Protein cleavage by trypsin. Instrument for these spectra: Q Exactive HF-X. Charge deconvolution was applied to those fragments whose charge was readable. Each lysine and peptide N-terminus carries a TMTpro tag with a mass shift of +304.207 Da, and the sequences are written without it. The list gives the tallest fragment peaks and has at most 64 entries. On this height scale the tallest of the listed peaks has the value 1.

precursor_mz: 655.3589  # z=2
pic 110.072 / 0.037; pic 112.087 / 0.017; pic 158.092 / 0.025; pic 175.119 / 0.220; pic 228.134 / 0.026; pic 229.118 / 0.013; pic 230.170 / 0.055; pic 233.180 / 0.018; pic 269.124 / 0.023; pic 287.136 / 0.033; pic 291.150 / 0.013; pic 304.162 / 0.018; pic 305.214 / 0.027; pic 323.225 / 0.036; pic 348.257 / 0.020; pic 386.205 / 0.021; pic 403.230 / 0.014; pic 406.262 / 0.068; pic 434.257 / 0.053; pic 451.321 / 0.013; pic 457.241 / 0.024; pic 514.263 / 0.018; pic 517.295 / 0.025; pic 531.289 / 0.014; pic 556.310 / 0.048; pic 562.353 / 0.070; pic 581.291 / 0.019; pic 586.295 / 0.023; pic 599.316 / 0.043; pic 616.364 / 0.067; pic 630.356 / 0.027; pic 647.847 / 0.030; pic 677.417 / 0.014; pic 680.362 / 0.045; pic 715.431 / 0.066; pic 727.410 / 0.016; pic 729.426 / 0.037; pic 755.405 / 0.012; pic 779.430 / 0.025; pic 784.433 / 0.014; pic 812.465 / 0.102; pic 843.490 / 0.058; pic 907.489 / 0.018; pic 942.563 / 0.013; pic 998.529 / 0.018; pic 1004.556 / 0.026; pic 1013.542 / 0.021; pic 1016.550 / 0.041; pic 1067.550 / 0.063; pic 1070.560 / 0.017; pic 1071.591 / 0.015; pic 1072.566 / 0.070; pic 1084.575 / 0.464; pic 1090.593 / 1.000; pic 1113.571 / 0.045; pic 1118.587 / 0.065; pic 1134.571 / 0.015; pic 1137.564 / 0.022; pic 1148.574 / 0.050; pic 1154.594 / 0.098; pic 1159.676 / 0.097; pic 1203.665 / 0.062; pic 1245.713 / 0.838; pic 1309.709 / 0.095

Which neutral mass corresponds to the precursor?
1308.703 Da = 2 × (m/z − 1.00728).

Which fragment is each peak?
y1+	175.119
y2+	304.162
y3+	403.230
y4+	531.289
y5+	630.356
y6+	729.426
b1+	434.257
b2+	581.291
b3+	680.362
b4+	779.430
b5+	907.489
y1-NH3+	158.092
y2-NH3+	287.136
y3-NH3+	386.205
y4-NH3+	514.263
y7-CH4SO+	812.465
b2-CH4SO+	517.295
b3-CH4SO+	616.364
b4-CH4SO+	715.431
b5-CH4SO+	843.490
b6-CH4SO+	942.563
a1+	406.262
parent+	1309.709
imm. R-NH3	112.087
intact tag	305.214

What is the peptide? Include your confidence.
1. EM(ox)VVQVER (near certain)